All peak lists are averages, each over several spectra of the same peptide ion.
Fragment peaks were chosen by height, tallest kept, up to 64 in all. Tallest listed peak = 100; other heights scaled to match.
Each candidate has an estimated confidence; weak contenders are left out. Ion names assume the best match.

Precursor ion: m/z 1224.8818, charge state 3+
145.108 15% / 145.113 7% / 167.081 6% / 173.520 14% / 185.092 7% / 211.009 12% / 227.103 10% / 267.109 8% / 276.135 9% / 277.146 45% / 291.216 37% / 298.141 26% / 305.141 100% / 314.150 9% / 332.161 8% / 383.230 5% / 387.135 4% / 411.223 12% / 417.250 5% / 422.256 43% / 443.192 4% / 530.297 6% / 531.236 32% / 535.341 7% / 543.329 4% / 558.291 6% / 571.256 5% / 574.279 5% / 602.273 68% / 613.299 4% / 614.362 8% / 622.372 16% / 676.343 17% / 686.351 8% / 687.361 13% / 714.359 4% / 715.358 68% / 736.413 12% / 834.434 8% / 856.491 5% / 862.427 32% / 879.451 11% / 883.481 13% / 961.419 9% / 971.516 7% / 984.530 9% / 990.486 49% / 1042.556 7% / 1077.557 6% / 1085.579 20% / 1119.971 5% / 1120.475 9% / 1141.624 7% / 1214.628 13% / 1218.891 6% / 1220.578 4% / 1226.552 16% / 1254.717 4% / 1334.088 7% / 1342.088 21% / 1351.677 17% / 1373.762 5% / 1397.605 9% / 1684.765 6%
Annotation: 305.141 (b1), 602.273 (b4), 715.358 (b5), 990.486 (b7), 277.146 (a1), 422.256 (y2), 291.216 (y1), 531.236 (b3), 862.427 (b6), 298.141 (int. PEA), 1342.088 (y21++), 1085.579 (y8), 676.343 (y10++), 1351.677 (y10), 622.372 (y4), 145.108 (tag ion), 883.481 (y6), 687.361 (a5), 1214.628 (y9), 411.223 (int. PEAL), 736.413 (y5), 227.103 (int. PE), 276.135 (int. FQ), 984.530 (y7), 314.150 (int. SIM-H2O), 1397.605 (y22-NH3++), 332.161 (int. SIM), 686.351 (int. PEALFQ), 834.434 (a6), 267.109 (int. HE), 535.341 (y3), 1684.765 (y27++), 558.291 (int. PEALF), 1218.891 (precursor-H2O+++), 574.279 (a4)
Rank 1: [iTRAQ4plex]-C[Carbamidomethyl]PEALFQPC[Carbamidomethyl]FLGMES[Phospho]C[Carbamidomethyl]GIHETTFNSIMK[iTRAQ4plex] (very high)
PTMs: an iTRAQ 4-plex tag on the N-terminus, carbamidomethylation on C1, carbamidomethylation on C9, phosphorylation on S15, carbamidomethylation on C16 and an iTRAQ 4-plex tag on K28 | Chemical formula: C151[13C]6H243N38[15N]2O49PS5 | Calculated mass: 3671.6236 Da | Order taken from the database: P2-E3, P8-I18

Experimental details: Source organism: Plasmodium falciparum. The experiment used HCD for fragmentation.